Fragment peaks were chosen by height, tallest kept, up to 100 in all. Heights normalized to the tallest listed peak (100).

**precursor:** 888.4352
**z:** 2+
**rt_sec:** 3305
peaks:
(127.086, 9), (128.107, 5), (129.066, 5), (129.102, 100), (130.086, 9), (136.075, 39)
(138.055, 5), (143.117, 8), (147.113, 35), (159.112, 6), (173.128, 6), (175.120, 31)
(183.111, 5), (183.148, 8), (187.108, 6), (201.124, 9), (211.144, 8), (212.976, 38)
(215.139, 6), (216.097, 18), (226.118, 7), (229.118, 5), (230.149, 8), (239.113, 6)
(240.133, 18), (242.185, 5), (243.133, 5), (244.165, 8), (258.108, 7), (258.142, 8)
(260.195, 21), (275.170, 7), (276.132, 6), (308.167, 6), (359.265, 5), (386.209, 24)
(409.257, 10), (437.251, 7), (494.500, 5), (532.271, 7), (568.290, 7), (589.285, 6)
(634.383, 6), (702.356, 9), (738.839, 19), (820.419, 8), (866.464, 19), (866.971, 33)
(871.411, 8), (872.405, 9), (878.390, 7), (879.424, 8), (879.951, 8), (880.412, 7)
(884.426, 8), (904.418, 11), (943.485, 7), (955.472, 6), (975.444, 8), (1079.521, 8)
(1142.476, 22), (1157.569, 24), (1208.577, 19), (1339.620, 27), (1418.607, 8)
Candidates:
#1 VTVHMENTDDFQVLK, confident, 99%
Chemical formula: C77H122N20O26S; Share of listed intensity explained: 39%; Taxon: Dreissena polymorpha; Residues whose order the peaks leave open: V1-T2, N7-D10, F11-Q12
Assigned peaks: 129.102 y1-18 | 130.086 y1-17 | 147.113 y1 | 173.128 a2 | 183.111 b2-18 | 201.124 b2 | 242.185 y2-18 | 260.195 y2 | 359.265 y3 | 409.257 a4 | 437.251 b4 | 568.290 b5 | 634.383 y5 | 738.839 y12^2+ | 879.424 precursor-18^2+ | 1079.521 y9 | 1142.476 b10 | 1208.577 y10 | 1339.620 y11

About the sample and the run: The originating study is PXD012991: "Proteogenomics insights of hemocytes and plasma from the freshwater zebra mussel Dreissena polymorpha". The origin of the sample is Dreissena polymorpha. The enzyme used for digestion was trypsin. MS used: Q Exactive.